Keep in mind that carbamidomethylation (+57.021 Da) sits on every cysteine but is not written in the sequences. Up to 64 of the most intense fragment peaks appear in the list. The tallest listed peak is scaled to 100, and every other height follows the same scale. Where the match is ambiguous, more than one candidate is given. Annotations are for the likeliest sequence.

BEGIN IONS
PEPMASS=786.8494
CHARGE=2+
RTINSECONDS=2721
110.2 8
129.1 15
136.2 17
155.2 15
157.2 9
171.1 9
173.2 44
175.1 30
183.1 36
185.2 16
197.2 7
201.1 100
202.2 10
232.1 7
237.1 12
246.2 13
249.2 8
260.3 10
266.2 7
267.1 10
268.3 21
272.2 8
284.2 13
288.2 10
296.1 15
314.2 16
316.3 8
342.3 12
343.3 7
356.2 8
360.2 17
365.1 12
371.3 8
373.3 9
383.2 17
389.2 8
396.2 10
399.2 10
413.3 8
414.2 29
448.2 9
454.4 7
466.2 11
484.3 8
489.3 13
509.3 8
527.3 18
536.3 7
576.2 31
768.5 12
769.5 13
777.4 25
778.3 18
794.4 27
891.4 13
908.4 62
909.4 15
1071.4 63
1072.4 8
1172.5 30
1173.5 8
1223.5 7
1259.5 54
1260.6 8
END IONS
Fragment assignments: imm Y 136.2; y1-18 157.2; a2 173.2; y1 175.1; b2-18 183.1; b2 201.1; y2 246.2; b3-18 296.1; b3 314.2; y3-18 342.3; y3 360.2; b4-18 383.2; b5-18 484.3; y4 489.3; y8^2+ 536.3; y5 576.2; y6 794.4; y7-17 891.4; y7 908.4; y7 13C 909.4; y8 1071.4; y8 13C 1072.4; y9 1172.5; y9 13C 1173.5; y10 1259.5; y10 13C 1260.6
Possible identities:
  EAISTYNW(+31.99)SENAR [90%]
Modifications: dioxidation on W8 | Theoretical neutral mass: 1571.6852 Da | Precursor error: -0.6 ppm | Intensity explained: 61% | Backbone bonds with an ion: 11 of 12 | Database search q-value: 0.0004

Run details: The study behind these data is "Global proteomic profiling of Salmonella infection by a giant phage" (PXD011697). The sample was sourced from Salmonella phage SPN3US. Sample conditions: material: cells; medium: M9CA medium with glucose. Proteins were cut into peptides with trypsin. The spectra were recorded on Orbitrap Fusion Lumos. Fragments were measured at unit resolution, so match them within 0.5 m/z.